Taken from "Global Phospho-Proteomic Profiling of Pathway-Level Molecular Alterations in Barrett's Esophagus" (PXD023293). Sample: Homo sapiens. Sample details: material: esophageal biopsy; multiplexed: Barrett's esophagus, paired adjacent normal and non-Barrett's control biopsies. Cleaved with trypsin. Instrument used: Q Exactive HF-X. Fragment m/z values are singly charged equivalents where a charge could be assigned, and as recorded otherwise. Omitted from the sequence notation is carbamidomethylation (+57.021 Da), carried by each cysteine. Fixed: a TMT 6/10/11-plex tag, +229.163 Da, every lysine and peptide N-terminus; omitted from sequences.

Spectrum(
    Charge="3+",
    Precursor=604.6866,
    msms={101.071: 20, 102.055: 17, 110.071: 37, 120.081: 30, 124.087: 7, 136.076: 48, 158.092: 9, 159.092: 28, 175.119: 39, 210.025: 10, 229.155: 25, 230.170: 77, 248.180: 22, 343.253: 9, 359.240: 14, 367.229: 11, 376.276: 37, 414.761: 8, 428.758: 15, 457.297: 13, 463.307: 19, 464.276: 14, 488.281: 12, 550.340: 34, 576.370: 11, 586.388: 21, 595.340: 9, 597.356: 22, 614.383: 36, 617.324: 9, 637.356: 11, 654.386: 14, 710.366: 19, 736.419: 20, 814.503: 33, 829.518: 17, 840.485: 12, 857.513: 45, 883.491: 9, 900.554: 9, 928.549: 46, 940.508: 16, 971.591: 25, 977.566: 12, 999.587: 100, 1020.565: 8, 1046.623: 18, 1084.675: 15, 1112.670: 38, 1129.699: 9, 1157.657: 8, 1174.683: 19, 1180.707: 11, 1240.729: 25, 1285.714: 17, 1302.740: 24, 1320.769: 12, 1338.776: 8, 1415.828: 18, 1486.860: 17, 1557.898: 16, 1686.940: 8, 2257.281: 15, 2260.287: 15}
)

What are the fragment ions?
  376.276 y_1 +K
  463.307 y_2 +S
  550.340 y_3 +S
  736.419 y_4 +W
  343.253 b_1 +I
  457.297 b_2 +N
  814.503 b_5 +FPI
  977.566 b_6 +Y
  576.370 a_3
  120.081 immonium F
  136.076 immonium Y
  159.092 immonium W
  230.170 intact tag

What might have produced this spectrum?
INFPIYVWSSK
P(correct): 0.99

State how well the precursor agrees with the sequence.
The calculated m/z equals 604.6869; accordingly, the error equals -0.4 ppm.

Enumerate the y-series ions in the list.
y1, y2, y3 and y4.

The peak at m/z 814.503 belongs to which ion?
Identity of m/z 814.503: b_5 - the first 5 residues (INFPI), charge 1+.

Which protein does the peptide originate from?
Endoplasmin (HSP90B1, P14625), residues 275 to 285.